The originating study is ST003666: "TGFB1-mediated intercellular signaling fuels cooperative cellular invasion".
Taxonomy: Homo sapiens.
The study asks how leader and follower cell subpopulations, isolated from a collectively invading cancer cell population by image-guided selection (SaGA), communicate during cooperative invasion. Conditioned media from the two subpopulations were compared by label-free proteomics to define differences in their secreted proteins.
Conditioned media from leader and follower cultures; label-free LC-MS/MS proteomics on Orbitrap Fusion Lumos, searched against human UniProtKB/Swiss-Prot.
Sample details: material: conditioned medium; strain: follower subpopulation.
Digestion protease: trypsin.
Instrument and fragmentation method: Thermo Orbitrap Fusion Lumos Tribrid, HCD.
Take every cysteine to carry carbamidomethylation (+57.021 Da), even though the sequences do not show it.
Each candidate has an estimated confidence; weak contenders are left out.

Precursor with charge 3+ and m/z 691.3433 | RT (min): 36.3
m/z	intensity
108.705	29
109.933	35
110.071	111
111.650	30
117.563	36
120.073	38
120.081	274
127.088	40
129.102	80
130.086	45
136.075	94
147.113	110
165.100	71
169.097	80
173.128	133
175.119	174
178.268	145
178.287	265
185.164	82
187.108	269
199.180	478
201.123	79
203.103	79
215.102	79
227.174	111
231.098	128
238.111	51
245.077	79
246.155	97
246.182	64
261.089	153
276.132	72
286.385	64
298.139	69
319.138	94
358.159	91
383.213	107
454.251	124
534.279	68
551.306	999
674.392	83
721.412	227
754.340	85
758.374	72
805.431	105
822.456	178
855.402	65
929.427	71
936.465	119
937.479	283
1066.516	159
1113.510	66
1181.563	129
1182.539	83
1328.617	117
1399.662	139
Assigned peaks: immonium H at 110.071, immonium F at 120.081, internal PA at 169.097, y1 at 175.119, a2 at 199.180, b2 at 227.174, internal DE at 245.077, y2 at 246.155, internal FQ at 276.132, internal GNF at 319.138, y3 at 383.213, y4 at 454.251, y5-NH3 at 534.279, y5 at 551.306, y7 at 721.412, y8-NH3 at 805.431, y8 at 822.456, y9 at 937.479, y10 at 1066.516, y11 at 1181.563, y12 at 1328.617, y13 at 1399.662
Rank 1: IIGNFQAFDEDTGLPAHAR
Posterior probability: 99%
PTMs: none; Elemental formula: C92H138N26O29; Mass error: -2.0 ppm; Bonds covered: 13 of 18; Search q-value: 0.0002; Protein: Desmoglein-2 (DSG2, Q14126); Position in protein: 409-427; Precursor neutral mass: 2071.008 Da; Termini: one end was not made by the enzyme; Order not fixed by the main ion series: G3-Q6, G13-L14